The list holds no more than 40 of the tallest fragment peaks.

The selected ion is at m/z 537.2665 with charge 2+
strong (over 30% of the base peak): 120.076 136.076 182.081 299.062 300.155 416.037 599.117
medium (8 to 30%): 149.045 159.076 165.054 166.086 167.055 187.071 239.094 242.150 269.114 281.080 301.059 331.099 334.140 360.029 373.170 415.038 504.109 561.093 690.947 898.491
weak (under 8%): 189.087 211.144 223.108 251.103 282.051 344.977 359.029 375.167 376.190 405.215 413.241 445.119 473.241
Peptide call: DALLQYTSY
Conf.: 99%
Mods: none | Elemental formula: C49H72N10O17 | Mass error: +10.0 ppm | Explained intensity: 24% | From protein: Membrane-bound transcription factor site-1 protease (MBTPS1, Q14703) | Species: Homo sapiens
Identified fragments: 136.076 = Y immonium, 159.076 = a(2)+, 182.081 = y(1)+, 187.071 = b(2)+, 251.103 = y(2)-H2O+, 269.114 = y(2)+, 300.155 = b(3)+, 405.215 = int(LQY), 413.241 = b(4)+

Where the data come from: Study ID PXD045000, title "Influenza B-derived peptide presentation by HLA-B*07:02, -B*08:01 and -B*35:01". Sample origin: Homo sapiens. Recorded for this sample: strain: C1R.B*35:01; material: B-lymphoblastoid cells; genotype: transfected with HLA-B*35:01; treatment: uninfected; extract: HLA class I peptides immunopurified with W6/32 antibody; fraction: pool 1. Which protease was used? None; the peptides were measured undigested. The peptides were measured on Q Exactive.